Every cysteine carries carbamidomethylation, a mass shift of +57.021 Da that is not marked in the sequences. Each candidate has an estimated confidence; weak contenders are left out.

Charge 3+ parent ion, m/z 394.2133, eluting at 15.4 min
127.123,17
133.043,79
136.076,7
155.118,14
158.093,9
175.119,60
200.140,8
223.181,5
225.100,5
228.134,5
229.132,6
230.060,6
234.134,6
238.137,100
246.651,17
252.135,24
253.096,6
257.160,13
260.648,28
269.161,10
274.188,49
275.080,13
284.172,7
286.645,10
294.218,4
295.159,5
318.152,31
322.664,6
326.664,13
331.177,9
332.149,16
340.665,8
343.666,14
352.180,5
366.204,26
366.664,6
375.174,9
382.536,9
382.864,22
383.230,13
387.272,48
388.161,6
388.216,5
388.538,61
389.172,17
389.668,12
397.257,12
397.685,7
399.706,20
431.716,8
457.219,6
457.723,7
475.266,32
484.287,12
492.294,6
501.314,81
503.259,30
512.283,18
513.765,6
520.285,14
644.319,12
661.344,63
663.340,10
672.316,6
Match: (+26)-KLDHCNIVR
Conf.: 90%
Other possibilities: none
Mods: an acetaldehyde adduct on the N-terminus; Share of listed intensity explained: 66%
Peak labels: {"501.31": "y4", "133.04": "imm(C(cam))", "661.34": "y5", "388.54": "p-NH3+++", "175.12": "y1", "274.19": "y2", "387.27": "y3", "503.26": "b4-NH3", "260.65": "b4++", "366.20": "b3-NH3", "252.14": "b4-NH3++", "399.71": "y6++", "127.12": "a1", "389.17": "b6-NH3++", "332.15": "b5-NH3++", "520.29": "b4", "155.12": "b1", "383.23": "b3", "275.08": "CN internal", "257.16": "y2-NH3", "644.32": "y5-NH3", "484.29": "y4-NH3", "331.18": "y5++", "158.09": "y1-NH3", "340.67": "b5++", "200.14": "NI-CO internal", "397.69": "b6++", "457.72": "y7++ iso1", "492.29": "a4", "322.66": "y5-NH3++", "457.22": "y7++", "513.77": "y8++", "228.13": "NI internal"}

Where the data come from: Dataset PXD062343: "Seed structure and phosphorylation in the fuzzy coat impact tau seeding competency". The material is from Homo sapiens. Conditions of this sample: treatment: GSK3 beta + SAPK4 (MAPK13) + CK1 delta kinases. The digesting enzyme was trypsin. Mass spectrometer Orbitrap Exploris 480, fragmentation HCD.